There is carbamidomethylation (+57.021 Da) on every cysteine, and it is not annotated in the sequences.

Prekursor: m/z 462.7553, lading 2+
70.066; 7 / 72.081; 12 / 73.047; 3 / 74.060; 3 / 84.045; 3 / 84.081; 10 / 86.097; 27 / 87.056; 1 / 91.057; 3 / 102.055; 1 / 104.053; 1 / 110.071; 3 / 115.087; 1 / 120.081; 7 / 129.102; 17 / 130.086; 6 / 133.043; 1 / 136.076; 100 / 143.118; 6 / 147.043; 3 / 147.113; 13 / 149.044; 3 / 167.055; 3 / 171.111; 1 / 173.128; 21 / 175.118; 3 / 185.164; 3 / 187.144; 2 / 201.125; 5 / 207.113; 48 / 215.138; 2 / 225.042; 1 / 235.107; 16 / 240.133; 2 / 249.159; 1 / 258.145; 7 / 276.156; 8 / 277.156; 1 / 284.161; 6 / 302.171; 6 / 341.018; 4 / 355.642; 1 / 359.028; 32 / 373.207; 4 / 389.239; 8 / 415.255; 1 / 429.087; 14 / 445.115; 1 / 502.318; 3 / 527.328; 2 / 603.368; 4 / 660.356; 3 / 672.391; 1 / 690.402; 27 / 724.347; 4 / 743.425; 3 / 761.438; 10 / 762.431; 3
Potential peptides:
1) YASTLIEK (0.99)
Molecular formula: C42H69N9O14 | Calculated mass: 923.4964 Da | Precursor mass error: -0.4 ppm | Bond coverage: 7 of 7 | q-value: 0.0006 | Observed mass: 923.496 Da | Stretches of unproven order: none
Peak assignments:
70.066; 7 <?> / 72.081; 12 <?> / 73.047; 3 <?> / 74.060; 3 <Imm-T> / 84.045; 3 <Imm-E-H2O> / 84.081; 10 <Imm-K-NH3> / 86.097; 27 <Imm-L/I> / 87.056; 1 <?> / 91.057; 3 <?> / 102.055; 1 <Imm-E> / 104.053; 1 <?> / 110.071; 3 <?> / 115.087; 1 <?> / 120.081; 7 <?> / 129.102; 17 <y1-H2O+> / 130.086; 6 <y1-NH3+> / 133.043; 1 <?> / 136.076; 100 <Imm-Y> / 143.118; 6 <?> / 147.043; 3 <?> / 147.113; 13 <y1+> / 149.044; 3 <?> / 167.055; 3 <?> / 171.111; 1 <?> / 173.128; 21 <?> / 175.118; 3 <?> / 185.164; 3 <?> / 187.144; 2 <internal TL-CO> / 201.125; 5 <?> / 207.113; 48 <a2+> / 215.138; 2 <internal TL> / 225.042; 1 <?> / 235.107; 16 <b2+> / 240.133; 2 <?> / 249.159; 1 <?> / 258.145; 7 <y2-H2O+> / 276.156; 8 <y2+> / 277.156; 1 <?> / 284.161; 6 <internal STL-H2O> / 302.171; 6 <internal STL> / 341.018; 4 <?> / 355.642; 1 <?> / 359.028; 32 <?> / 373.207; 4 <internal ASTL> / 389.239; 8 <y3+> / 415.255; 1 <internal STLI> / 429.087; 14 <?> / 445.115; 1 <?> / 502.318; 3 <y4+> / 527.328; 2 <?> / 603.368; 4 <y5+> / 660.356; 3 <?> / 672.391; 1 <y6-H2O+> / 690.402; 27 <y6+> / 724.347; 4 <?> / 743.425; 3 <y7-H2O+> / 761.438; 10 <y7+> / 762.431; 3 <?>

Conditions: The digesting enzyme was trypsin.